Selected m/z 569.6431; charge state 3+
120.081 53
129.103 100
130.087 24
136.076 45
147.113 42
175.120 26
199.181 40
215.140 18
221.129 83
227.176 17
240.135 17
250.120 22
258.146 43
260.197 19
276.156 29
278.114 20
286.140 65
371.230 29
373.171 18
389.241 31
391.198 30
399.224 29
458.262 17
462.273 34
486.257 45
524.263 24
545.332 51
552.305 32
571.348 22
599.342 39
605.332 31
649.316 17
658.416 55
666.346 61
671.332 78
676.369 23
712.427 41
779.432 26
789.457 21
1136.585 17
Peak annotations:
- y1 +K, 147.11
- y2 +I, 260.20
- y5 +GDL, 545.33
- y6 +L, 658.42
- y7 +M, 789.46
- b4, 462.27
- b5 +E[Methyl], 605.33
- b6 +A, 676.37
- y1-H2O, 129.10
- y1-NH3, 130.09
- int LGD, 286.14
- int LGDL, 399.22
- Imm-Y, 136.08
Best match: KAYVE[Methyl]ANQMLGDLIK
Certainty: 90%
Elemental formula: C76H127N19O23S
Matched intensity: 38%
Backbone bonds with an ion: 8 of 14
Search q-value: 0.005
From protein: Pyruvate carboxylase, mitochondrial (PC, P11498)
Species: Homo sapiens
Residues whose order the peaks leave open: K1-V4, N7-Q8, G11-L13

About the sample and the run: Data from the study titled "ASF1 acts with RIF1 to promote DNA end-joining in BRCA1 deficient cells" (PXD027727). Taxonomy: Homo sapiens. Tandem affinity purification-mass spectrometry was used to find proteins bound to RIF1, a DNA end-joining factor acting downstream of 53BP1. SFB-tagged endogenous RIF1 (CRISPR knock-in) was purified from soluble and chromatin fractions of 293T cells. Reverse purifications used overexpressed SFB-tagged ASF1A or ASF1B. Sample conditions: strain: HEK293T; material: cells; genotype: SFB tag knock-in at endogenous RIF1 N-terminus; treatment: bait: SFB-RIF1; extract: soluble fraction, tandem affinity purification. Proteolysis was carried out with trypsin. Run on Q Exactive HF, fragmented with HCD.